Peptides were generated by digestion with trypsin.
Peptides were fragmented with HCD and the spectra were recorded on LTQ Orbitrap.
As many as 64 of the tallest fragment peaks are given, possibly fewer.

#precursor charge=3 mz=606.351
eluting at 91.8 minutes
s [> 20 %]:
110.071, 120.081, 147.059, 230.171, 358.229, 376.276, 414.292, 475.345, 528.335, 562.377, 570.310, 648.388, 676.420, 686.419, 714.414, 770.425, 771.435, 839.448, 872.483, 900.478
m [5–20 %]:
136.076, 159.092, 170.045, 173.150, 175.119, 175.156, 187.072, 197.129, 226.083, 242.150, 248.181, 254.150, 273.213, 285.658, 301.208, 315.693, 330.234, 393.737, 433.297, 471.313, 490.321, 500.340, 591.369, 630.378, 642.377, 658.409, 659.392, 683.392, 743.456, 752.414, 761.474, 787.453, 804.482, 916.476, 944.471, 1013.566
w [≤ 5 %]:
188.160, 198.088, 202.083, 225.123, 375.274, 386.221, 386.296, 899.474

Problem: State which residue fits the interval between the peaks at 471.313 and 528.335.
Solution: Observed difference: 57.022. Matching residue: glycine (G). Residue mass: 57.021.

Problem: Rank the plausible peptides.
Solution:
#1 (+229.16)-ALGGWGELQNSVK(+229.16) (firm)

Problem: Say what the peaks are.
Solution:
ion	m/z
y1	376.276
tag ion	230.171
b7	900.478
b6	771.435
y2	475.345
y4	676.420
b4	528.335
a7	872.483
b5	714.414
a5	686.419
y3	562.377
b2	414.292
b1	301.208
W immonium	159.092
GE internal	187.072
b3	471.313
y5-NH3	787.453
y4-NH3	659.392
y5	804.482
LQ internal	242.150
a1	273.213
y5-H2O 2+	393.737
b8	1013.566
a4	500.340
y4-H2O	658.409
a2	386.296
NS internal	202.083